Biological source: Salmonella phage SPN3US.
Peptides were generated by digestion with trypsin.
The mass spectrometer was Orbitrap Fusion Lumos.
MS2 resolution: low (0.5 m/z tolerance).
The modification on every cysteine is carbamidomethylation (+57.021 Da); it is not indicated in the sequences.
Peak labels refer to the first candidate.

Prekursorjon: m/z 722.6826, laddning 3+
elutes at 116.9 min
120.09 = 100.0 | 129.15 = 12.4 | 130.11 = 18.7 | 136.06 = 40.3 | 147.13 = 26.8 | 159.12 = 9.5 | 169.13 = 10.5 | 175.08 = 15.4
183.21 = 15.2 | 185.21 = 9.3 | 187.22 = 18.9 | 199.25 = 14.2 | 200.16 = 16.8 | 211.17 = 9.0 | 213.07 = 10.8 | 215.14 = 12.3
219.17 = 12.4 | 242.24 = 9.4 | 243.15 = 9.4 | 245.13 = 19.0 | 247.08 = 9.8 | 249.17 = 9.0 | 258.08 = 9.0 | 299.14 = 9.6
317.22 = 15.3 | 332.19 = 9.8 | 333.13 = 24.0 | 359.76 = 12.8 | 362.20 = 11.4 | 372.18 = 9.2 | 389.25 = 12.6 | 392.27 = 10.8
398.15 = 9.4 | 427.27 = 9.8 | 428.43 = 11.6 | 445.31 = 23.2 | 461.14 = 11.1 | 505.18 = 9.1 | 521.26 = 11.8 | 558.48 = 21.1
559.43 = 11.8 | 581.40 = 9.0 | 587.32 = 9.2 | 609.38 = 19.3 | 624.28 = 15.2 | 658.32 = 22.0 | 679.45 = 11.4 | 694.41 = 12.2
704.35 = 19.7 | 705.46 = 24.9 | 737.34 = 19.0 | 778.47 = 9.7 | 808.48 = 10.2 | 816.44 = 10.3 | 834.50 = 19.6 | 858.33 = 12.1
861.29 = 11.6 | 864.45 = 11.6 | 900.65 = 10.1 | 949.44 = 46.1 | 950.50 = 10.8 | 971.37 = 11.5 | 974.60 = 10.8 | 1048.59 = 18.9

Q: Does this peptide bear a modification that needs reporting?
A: Nope.

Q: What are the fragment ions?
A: 147.13 -> y1 +K; 317.22 -> y3 +AV; 159.12 -> y3²⁺; 445.31 -> y4 +Q; 558.48 -> y5 +I; 705.46 -> y6 +F; 834.50 -> y7 +E; 949.44 -> y8 +D; 1048.59 -> y9 +V; 215.14 -> b2 +IT; 737.34 -> b6; 971.37 -> b8 +YA; 609.38 -> b10²⁺ +FV; 129.15 -> y1-H2O; 130.11 -> y1-NH3; 816.44 -> y7-H2O; 187.22 -> a2; 427.27 -> y4-H2O or b4-H2O; 120.09 -> immonium F; 136.06 -> immonium Y; 950.50 -> y8+i

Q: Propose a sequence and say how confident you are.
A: ITDDEYYAFVDEFIQAVK
How sure: very strong
Also possible: none found

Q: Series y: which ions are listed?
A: y1, y3, y4, y5, y6, y7, y8 and y9.